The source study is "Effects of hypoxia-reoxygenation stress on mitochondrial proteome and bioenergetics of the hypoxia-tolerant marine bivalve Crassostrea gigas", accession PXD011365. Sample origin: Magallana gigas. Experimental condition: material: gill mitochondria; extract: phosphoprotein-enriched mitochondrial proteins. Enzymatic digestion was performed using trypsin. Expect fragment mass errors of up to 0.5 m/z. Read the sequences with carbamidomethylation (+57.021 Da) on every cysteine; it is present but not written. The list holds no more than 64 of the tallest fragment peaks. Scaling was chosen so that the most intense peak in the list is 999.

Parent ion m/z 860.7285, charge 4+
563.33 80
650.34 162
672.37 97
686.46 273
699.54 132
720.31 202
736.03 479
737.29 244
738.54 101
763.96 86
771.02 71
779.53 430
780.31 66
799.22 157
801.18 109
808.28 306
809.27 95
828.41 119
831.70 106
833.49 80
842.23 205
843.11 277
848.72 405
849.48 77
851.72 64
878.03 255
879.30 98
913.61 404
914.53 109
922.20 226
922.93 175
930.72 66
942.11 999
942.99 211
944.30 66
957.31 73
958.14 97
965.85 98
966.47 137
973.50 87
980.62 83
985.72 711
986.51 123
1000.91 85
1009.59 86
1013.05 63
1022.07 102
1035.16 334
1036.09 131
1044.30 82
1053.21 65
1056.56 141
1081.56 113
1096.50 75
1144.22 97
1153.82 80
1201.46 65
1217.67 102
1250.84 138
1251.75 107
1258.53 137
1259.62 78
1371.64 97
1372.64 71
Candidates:
#1 VVVDGFDQIIDGIVSGIDAEFPIVIELQAIVR (prob. 90%)
Modifications: none; Explained intensity: 49%; Bonds covered: 14 of 31; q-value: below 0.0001
Explained peaks: 699.54: y(6); 736.03: b(14)^2; 763.96: y(13)^2; 779.53: b(15)^2; 808.28: b(16)^2; 828.41: y(7); 913.61: y(16)^2; 922.20: b(18)^2; 942.11: y(17)^2; 973.50: b(9); 985.72: y(18)^2; 1013.05: b(20)-18^2; 1022.07: b(20)^2; 1035.16: y(19)^2; 1144.22: b(22)^2; 1153.82: y(10); 1201.46: b(11); 1250.84: y(11); 1251.75: y(11)+i; 1258.53: b(12); 1259.62: b(12)+i; 1371.64: b(13) or b(26)^2